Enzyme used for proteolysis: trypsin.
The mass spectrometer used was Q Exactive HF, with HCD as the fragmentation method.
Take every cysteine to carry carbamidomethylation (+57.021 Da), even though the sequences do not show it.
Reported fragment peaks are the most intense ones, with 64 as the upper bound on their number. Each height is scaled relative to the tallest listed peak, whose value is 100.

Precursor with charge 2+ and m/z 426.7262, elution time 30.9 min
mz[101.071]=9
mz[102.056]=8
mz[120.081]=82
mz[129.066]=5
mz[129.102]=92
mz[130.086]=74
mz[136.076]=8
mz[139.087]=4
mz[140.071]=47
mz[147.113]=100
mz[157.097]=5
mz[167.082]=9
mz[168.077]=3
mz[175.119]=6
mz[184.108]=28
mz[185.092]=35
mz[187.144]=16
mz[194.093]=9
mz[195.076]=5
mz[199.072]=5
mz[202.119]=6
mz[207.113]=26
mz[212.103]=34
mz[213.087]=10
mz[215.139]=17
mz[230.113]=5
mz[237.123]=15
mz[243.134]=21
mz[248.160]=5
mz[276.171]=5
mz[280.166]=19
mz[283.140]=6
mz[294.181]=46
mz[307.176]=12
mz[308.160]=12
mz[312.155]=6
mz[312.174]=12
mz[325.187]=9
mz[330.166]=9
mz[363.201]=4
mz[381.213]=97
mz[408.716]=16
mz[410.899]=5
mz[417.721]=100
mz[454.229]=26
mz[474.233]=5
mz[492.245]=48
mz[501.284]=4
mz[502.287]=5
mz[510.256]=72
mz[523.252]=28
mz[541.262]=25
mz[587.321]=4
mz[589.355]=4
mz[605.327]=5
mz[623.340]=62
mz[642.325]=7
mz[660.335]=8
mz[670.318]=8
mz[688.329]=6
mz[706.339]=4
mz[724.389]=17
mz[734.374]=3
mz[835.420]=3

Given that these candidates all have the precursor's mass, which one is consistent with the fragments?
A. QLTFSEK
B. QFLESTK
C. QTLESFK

Answer: C
Looking at matched b and y ions, we get 4 for A, 4 for B and 9 for C.

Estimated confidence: 99%
What each peak is: precursor-H2O++ (417.72), y1+ (147.11), y3+ (381.21), y1-H2O+ (129.10), Imm-F (120.08), y1-NH3+ (130.09), y4+ (510.26), y5+ (623.34), y4-H2O+ (492.25), y2+ (294.18), b2-H2O+ (212.10), b4-H2O+ (454.23), b5-H2O+ (541.26), int. LE (243.13), y6+ (724.39), int. TL (215.14), int. TL-CO (187.14), y5++ (312.17), b2-NH3+ (213.09), int. LES (330.17), b3-H2O+ (325.19), a1+ (101.07), Imm-E (102.06), int. LES-H2O (312.16), b6-H2O+ (688.33), a2+ (202.12), y5-H2O+ (605.33), y2-H2O+ (276.17), b2+ (230.11), b6+ (706.34), y3-H2O+ (363.20)